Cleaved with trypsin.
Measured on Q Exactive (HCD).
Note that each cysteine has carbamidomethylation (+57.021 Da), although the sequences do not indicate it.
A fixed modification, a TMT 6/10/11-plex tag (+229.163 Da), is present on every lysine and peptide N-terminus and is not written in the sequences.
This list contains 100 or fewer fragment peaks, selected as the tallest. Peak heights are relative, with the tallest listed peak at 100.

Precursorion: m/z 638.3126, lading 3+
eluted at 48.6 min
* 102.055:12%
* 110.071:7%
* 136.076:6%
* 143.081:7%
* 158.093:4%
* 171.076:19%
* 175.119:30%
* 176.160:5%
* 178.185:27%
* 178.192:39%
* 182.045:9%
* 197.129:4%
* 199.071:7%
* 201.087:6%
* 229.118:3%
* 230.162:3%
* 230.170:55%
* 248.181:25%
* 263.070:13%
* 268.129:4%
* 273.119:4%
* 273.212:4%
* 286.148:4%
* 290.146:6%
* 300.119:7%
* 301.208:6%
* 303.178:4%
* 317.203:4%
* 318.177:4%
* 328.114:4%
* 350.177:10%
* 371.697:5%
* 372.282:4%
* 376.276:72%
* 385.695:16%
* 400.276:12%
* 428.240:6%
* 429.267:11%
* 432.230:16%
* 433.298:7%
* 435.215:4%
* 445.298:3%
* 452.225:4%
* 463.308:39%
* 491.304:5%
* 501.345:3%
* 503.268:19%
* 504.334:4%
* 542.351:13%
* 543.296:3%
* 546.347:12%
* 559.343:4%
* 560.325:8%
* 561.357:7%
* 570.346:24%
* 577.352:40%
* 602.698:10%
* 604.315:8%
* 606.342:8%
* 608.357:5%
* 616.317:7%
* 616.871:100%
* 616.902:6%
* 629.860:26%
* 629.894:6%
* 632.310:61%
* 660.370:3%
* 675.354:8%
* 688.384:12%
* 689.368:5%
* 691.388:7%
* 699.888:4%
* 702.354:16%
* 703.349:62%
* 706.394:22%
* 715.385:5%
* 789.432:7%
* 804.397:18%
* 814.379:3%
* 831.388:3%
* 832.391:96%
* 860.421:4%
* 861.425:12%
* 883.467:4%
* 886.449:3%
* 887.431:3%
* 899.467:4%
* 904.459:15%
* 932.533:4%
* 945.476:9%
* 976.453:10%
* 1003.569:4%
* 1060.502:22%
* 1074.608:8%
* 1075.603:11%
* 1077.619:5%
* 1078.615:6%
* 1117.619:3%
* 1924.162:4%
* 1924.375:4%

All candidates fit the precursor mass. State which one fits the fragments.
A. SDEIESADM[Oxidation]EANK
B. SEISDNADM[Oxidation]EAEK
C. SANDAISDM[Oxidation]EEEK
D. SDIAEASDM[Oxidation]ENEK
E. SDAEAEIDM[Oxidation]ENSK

SDAEAEIDM[Oxidation]ENSK, listed as E.

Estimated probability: 99%
Fragment ions: 102.055: imm(E); 230.170: intact tag; 317.203: b_1; 376.276: y_1; 432.230: b_2; 445.298: y_2-H2O; 463.308: y_2; 503.268: b_3; 559.343: y_3-H2O; 560.325: y_3-NH3; 577.352: y_3; 604.315: a_4; 632.310: b_4; 675.354: a_5; 688.384: y_4-H2O; 689.368: y_4-NH3; 703.349: b_5; 706.394: y_4; 789.432: y_5-CH4SO; 804.397: a_6; 814.379: b_6-H2O; 832.391: b_6; 904.459: y_6-CH4SO; 945.476: b_7; 1060.502: b_8